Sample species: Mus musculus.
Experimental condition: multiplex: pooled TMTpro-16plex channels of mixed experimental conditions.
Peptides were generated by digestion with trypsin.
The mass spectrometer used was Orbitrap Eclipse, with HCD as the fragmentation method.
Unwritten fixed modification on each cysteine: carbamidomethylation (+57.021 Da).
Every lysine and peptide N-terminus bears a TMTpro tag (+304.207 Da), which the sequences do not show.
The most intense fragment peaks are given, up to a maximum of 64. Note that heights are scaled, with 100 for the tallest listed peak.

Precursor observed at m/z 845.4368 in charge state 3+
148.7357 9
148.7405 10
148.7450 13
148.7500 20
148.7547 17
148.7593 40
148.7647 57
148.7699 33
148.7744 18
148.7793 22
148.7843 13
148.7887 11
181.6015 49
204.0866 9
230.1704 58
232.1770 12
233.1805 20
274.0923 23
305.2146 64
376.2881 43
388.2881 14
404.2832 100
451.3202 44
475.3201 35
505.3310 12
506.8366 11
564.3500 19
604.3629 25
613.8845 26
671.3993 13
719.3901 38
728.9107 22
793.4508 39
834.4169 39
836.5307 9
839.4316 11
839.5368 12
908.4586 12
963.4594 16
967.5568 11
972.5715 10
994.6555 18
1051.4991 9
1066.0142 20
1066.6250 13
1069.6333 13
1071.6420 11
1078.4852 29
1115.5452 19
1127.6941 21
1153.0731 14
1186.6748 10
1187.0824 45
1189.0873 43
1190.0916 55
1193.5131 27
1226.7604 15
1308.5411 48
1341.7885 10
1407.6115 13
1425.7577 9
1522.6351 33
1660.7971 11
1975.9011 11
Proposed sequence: VAEDDEDDDVDT[+27.9949]KK
Chance of being right: 0.90
Elemental formula: C88[13C]21H175N19[15N]6O42
Calculated monoisotopic mass: 2533.2853 Da
Share of listed intensity explained: 48%
Bonds covered: 12 of 13
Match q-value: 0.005
Precursor neutral mass: 2533.289 Da
Stretches of unproven order: T12-K13
Matched peaks: {"305.2146": "tag ion", "376.2881": "a(1)", "404.2832": "b(1)", "451.3202": "y(1)", "475.3201": "b(2)", "506.8366": "y(3)(2+)", "564.3500": "y(4)(2+)", "604.3629": "b(3)", "613.8845": "y(5)(2+)", "671.3993": "y(6)(2+)", "719.3901": "b(4)", "728.9107": "y(7)(2+)", "834.4169": "b(5)", "839.4316": "prec-H2O(3+)", "908.4586": "y(10)(2+)", "963.4594": "b(6)", "994.6555": "y(3)-H2O", "1066.0142": "y(13)(2+)", "1078.4852": "b(7)", "1127.6941": "y(4)", "1193.5131": "b(8)", "1226.7604": "y(5)", "1308.5411": "b(9)", "1341.7885": "y(6)", "1407.6115": "b(10)", "1522.6351": "b(11)"}